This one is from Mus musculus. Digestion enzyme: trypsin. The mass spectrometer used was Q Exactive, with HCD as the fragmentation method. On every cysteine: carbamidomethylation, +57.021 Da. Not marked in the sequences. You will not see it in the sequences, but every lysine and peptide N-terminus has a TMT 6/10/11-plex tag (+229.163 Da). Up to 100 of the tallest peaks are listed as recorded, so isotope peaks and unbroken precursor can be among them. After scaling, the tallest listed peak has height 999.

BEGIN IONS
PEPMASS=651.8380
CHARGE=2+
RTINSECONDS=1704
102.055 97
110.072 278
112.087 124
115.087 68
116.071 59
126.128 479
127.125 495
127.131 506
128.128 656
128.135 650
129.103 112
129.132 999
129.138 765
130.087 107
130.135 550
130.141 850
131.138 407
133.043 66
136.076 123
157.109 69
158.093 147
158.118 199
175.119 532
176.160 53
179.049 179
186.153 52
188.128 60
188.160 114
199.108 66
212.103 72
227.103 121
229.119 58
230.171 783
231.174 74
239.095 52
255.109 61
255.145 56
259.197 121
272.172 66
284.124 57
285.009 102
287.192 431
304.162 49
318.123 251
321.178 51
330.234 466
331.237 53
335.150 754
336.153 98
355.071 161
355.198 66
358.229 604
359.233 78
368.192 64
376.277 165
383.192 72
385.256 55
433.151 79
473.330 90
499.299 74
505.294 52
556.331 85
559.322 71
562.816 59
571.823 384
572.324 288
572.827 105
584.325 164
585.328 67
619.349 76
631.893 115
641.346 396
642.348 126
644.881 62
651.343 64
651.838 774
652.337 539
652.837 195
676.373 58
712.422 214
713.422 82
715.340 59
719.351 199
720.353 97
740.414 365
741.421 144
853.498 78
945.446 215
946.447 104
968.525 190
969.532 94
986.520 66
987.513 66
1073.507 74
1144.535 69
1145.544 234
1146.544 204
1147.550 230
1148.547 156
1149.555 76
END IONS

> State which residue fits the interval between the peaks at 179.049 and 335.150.
A difference of 156.101 is observed; it matches arginine (R), residue mass 156.101.

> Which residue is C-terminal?
Residue: cysteine (C).

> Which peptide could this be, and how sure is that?
GAPEGVIDRC
Confidence: confident, 99%

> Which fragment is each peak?
129.132 reporter, 130.141 reporter, 230.171 whole tag, 651.838 precursor²⁺, 129.138 reporter, 335.150 y2, 128.128 reporter, 128.135 reporter, 358.229 b2, 130.135 reporter, 652.337 precursor²⁺ M+1, 127.131 reporter, 127.125 reporter, 126.128 reporter, 330.234 a2, 287.192 b1, 131.138 reporter, 641.346 b5, 740.414 b6, 318.123 y2-NH3, 945.446 y8, 712.422 a6, 719.351 y6, 652.837 precursor²⁺ M+2, 968.525 b8, 179.049 y1, 584.325 b4, 741.421 b6 M+1, 642.348 b5 M+1, 112.087 immonium R-NH3, 259.197 a1, 946.447 y8 M+1, 336.153 y2 M+1, 720.353 y6 M+1, 102.055 immonium E, 969.532 b8 M+1, 556.331 a4, 713.422 a6 M+1, 433.151 y3-NH3, 359.233 b2 M+1, 853.498 b7, 231.174 whole tag M+1, 383.192 internal PEGV, 585.328 b4 M+1, 133.043 immonium C(cam), 562.816 b9²⁺, 284.124 internal PEG, 331.237 a2 M+1

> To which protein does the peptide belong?
Sarcoplasmic/endoplasmic reticulum calcium ATPase 1 (Atp2a1, Q8R429), residues 516 to 525; it is shared, with other genes numbering 1.

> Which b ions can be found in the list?
b1, b2, b4, b5, b6, b7, b8 and b9.